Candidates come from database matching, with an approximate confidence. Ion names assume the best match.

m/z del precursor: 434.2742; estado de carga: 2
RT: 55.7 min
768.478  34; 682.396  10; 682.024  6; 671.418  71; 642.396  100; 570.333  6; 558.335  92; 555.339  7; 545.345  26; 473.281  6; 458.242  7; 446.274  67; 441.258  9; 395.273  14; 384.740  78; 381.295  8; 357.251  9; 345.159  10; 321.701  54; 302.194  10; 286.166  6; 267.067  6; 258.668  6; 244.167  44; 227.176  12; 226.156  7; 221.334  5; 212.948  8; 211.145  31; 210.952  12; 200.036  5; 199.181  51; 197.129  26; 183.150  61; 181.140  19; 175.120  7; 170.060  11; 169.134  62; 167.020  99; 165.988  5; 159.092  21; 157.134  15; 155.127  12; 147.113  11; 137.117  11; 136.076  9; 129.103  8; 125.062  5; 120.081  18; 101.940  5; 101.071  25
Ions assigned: 181.14 -> y1 +R[+6.0201] | 395.27 -> y3 +TL | 558.34 -> y4 +Y | 671.42 -> y5 +L | 768.48 -> y6 +P | 384.74 -> y6++ | 197.13 -> b2 +VP | 473.28 -> b4 +LY | 169.13 -> a2 | 136.08 -> imm. Y
ID: VPLYTLR[+6.0201]
Reliability: 99%
Chemical formula: C35[13C]6H68N10O10 | Mass error: +2.0 ppm | Cleavages seen: 5 of 6 | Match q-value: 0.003 | Order not fixed by the main ion series: T5-L6

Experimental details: Organism(s): Homo sapiens. Sample conditions: strain: MKN-45; material: cells; health: stomach cancer; fraction: fraction 7. Digested with trypsin. Fragmentation by HCD; spectra measured on Q Exactive.